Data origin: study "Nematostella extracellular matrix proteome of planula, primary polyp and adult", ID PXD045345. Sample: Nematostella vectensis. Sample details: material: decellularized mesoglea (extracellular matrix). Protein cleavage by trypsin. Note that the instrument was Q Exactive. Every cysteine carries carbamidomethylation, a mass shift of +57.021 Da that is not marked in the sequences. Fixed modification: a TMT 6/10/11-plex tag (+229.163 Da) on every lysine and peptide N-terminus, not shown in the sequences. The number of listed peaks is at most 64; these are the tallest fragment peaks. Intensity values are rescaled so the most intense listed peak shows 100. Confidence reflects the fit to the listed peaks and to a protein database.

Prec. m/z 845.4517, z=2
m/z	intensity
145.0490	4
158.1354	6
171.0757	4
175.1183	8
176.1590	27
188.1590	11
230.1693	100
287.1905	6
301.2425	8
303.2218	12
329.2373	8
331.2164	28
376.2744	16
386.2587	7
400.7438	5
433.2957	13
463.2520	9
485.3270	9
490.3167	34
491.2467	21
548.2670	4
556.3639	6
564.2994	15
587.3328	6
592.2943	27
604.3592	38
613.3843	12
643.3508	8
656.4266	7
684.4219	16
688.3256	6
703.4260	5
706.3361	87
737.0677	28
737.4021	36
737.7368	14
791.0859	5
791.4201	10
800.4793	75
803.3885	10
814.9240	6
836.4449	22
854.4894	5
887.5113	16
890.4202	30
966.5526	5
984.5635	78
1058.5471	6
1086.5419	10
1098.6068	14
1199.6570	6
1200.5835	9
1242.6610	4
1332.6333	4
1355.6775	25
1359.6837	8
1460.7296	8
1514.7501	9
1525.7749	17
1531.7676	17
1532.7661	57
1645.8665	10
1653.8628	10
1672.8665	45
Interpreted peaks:
* 230.1693 = tag ion
* 303.2218 = a1
* 331.2164 = b1
* 376.2744 = y1
* 400.7438 = y6++
* 433.2957 = y2
* 463.2520 = a2
* 490.3167 = y3
* 491.2467 = b2
* 564.2994 = a3
* 587.3328 = y4-NH3
* 592.2943 = b3
* 604.3592 = y4
* 688.3256 = b4-H2O
* 703.4260 = y5
* 706.3361 = b4
* 800.4793 = y6
* 803.3885 = b5
* 836.4449 = prec-H2O++
* 887.5113 = y7
* 890.4202 = b6
* 966.5526 = y8-H2O
* 984.5635 = y8
* 1058.5471 = a8
* 1086.5419 = b8
* 1098.6068 = y9
* 1199.6570 = y10
* 1200.5835 = b9
* 1359.6837 = y11
Match: TCTNPSPVNGGK
ID confidence: confident, 99%
Chemical formula: C65[13C]8H122N18[15N]2O23S; Mass error: -2.0 ppm; Organism: Nematostella vectensis; Observed mass: 1688.889 Da; Residues whose order the peaks leave open: none